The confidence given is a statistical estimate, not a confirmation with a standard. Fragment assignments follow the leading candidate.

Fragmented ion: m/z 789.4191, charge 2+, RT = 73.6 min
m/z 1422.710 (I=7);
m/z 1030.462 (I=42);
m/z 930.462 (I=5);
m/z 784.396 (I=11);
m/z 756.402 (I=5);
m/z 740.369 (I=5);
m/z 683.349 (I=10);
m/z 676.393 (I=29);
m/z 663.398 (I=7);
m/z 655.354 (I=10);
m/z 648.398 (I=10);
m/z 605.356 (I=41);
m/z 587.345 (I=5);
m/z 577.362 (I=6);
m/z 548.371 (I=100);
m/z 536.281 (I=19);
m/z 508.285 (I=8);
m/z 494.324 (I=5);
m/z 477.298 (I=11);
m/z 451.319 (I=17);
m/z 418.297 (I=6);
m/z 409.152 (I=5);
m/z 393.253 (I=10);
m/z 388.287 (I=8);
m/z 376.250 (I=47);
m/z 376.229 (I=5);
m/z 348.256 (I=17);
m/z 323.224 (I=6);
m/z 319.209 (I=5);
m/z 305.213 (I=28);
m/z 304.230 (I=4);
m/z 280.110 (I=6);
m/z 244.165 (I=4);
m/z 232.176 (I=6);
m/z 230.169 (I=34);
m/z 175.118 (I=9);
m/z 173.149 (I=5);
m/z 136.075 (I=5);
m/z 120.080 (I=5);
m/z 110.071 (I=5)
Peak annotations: 451.32 y(1), 548.37 y(2), 663.40 y(3), 376.25 b(1), 536.28 b(2), 683.35 b(3), 784.40 b(4), 1030.46 b(6), 348.26 a(1), 508.29 a(2), 655.35 a(3), 756.40 a(4), 409.15 int. C(+57.02)FT, 120.08 imm. F, 305.21 tag ion
Call: (+304.21)-AC(+57.02)FTMDPK(+304.21)
How sure: near certain, 99%
Modified residues: a TMTpro tag on the N-terminus, carbamidomethylation on C2 and a TMTpro tag on K8; Formula: C57[13C]14H114N12[15N]4O19S2; Calculated monoisotopic mass: 1576.8239 Da; Explained intensity: 58%; Protein: Valine--tRNA ligase (Vars1, Q9Z1Q9); Position in protein: 442-449; Species: Mus musculus; Residues whose order the peaks leave open: none

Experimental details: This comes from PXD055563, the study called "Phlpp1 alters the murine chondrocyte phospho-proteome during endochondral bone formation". The biological source of the sample is Mus musculus. Recorded for this sample: material: chondrocytes; extract: total protein (unenriched); fraction: 10. Enzyme used for proteolysis: trypsin. The experiment used Orbitrap Fusion Lumos as its mass spectrometer.